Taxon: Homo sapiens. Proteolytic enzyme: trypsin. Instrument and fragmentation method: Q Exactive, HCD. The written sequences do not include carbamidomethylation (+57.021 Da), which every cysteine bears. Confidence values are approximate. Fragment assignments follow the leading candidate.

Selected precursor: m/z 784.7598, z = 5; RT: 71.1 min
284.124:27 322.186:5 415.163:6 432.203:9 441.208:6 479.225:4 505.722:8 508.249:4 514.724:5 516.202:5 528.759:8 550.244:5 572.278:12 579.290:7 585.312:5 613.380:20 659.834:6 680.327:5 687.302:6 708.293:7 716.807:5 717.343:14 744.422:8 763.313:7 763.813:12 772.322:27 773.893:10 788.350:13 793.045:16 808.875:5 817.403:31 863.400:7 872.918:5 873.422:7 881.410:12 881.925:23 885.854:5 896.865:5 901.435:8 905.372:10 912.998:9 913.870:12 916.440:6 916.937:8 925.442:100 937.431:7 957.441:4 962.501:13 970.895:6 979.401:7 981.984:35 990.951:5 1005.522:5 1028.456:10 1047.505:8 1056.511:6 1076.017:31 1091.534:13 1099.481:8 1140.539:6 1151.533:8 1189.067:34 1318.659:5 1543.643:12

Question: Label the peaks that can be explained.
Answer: 613.380 -> y5 | 744.422 -> y6 +M | 962.501 -> y8 +SM | 1091.534 -> y9 +E | 1318.659 -> y11 +NL | 659.834 -> y11++ | 717.343 -> y12++ +D | 773.893 -> y13++ +L | 817.403 -> y14++ +S | 881.925 -> y15++ +E | 925.442 -> y16++ +S | 981.984 -> y17++ +I | 1047.505 -> y18++ +M | 1076.017 -> y19++ +G | 1140.539 -> y20++ +E | 1189.067 -> y21++ +P | 793.045 -> y21+++ | 322.186 -> b3 +ALH | 508.249 -> b5 +GE | 579.290 -> b6 +A | 680.327 -> b7 +T | 881.410 -> b9 +NS | 441.208 -> b9++ | 1028.456 -> b10 +M(+15.99) | 514.724 -> b10++ | 1099.481 -> b11 +A | 550.244 -> b11++ | 708.293 -> b14++ +SDN | 1543.643 -> b15 +Q | 772.322 -> b15++ | 979.401 -> b19++ | 872.918 -> y15-H2O++ | 873.422 -> y15-NH3++ | 916.440 -> y16-H2O++ | 916.937 -> y16-NH3++ | 863.400 -> b9-H2O | 432.203 -> b9-H2O++ | 505.722 -> b10-H2O++ | 763.313 -> b15-H2O++ | 763.813 -> b15-NH3++ | 905.372 -> b18-NH3++ | 970.895 -> b19-NH3++ | 284.124 -> int PEG | 415.163 -> int PEGM

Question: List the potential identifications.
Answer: ALHGEATNSM(+15.99)ASDNQPEGMISESLDNLESMMPNKVR - 0.99

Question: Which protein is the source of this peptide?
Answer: Double-stranded RNA-specific adenosine deaminase (ADAR, P55265), residues 679 to 714.

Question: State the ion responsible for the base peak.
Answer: The m/z 925.442 peak is y16++, meaning the last 16 residues (SESLDNLESMMPNKVR), charge 2+.

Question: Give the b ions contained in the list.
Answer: b3, b5, b6, b7, b9, b10, b11, b14, b15 and b19.

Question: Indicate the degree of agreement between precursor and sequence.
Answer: Calculated m/z: 784.7571; error: +3.4 ppm.